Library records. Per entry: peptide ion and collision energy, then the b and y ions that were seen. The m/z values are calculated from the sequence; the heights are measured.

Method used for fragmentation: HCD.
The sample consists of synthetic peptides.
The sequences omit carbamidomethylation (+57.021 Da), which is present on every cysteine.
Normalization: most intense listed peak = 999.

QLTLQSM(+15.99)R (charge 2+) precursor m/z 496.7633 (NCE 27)
175.119	78	y1
242.150	362	b2
269.126	32	y4++
322.154	73	y2
325.668	150	y5++
343.198	130	b3
376.192	157	y6++
409.186	779	y3
432.734	21	y7++
537.245	999	y4
584.340	7	b5
650.329	341	y5
751.377	806	y6
818.408	4	b7
864.461	53	y7

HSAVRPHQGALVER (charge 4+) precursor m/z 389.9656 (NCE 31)
175.119	509	y1
225.098	166	b2
262.477	58	b7+++
304.162	622	y2
305.163	442	b8+++
324.170	770	b9+++
393.212	596	b7++
403.230	999	y3
457.241	196	b8++
485.752	434	b9++
516.314	564	y4
521.271	674	b10++
577.812	104	b11++
587.351	138	y5
644.373	198	y6
648.358	116	b6

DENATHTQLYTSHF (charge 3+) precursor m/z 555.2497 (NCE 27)
166.086	851	y1
245.077	442	b2
303.145	138	y2
327.648	55	y5++
359.120	130	b3
390.177	147	y3
491.225	216	y4
567.272	143	y9++
617.796	286	y10++
653.315	476	y11++
654.288	379	y5
710.336	999	y12++
767.372	198	y6
774.857	65	y13++
996.479	106	y8

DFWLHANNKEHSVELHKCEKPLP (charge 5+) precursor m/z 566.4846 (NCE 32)
116.071	999	y1
229.155	44	y2
263.103	117	b2
326.207	31	y3
436.239	66	y7++
449.182	40	b3
525.277	39	y13+++
561.310	83	y9++
568.291	90	y14+++
625.832	24	y10++
649.004	34	y16+++
675.366	34	y11++
710.697	106	y18+++
718.882	55	y12++
743.376	47	y6
756.383	164	y19+++
787.411	25	y13++
794.078	23	y20+++
973.002	24	y16++
1008.530	36	y8

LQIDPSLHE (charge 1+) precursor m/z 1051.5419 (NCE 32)
242.150	178	b2
285.119	487	y2
355.234	42	b3
398.203	133	y3
470.261	77	b4
485.235	51	y4
582.288	999	y5
654.346	82	b6
697.315	86	y6
767.430	104	b7
810.399	46	y7
904.489	159	b8

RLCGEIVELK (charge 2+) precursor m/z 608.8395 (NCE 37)
147.113	457	y1
260.197	375	y2
270.192	17	b2
308.647	23	b5++
365.189	23	b6++
389.239	49	y3
414.723	18	b7++
430.223	21	b3
479.245	6	b8++
487.245	21	b4
488.308	34	y4
601.392	10	y5
616.287	492	b5
729.371	596	b6
787.456	3	y7
828.440	397	b7
947.487	3	y8
957.482	999	b8
1060.571	18	y9
1070.566	107	b9

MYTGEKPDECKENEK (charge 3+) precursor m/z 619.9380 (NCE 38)
147.113	145	y1
260.124	28	y4++
276.155	77	y2
295.111	170	b2
324.172	11	y5++
390.198	209	y3
396.159	51	b3
404.187	38	y6++
404.189	38	b7++
519.241	158	y4
526.222	25	y8++
526.224	25	b9++
574.748	166	y9++
638.796	175	y10++
647.336	132	y5
703.317	22	y11++
731.828	142	y12++
782.351	236	y13++
807.367	148	y6
807.371	148	b7
863.883	93	y14++
936.409	184	y7
1051.436	104	y8
1051.440	104	b9
1148.489	999	y9
1276.584	53	y10
1405.626	15	y11
1462.648	11	y12

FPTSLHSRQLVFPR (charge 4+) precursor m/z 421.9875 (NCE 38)
175.119	999	y1
245.128	49	b2
272.172	255	y2
380.553	191	y9+++
419.240	246	y3
501.796	328	y8++
518.309	189	y4
570.325	347	y9++
626.867	139	y10++
631.393	83	y5
670.383	473	y11++
720.907	705	y12++
759.451	129	y6
769.434	48	y13++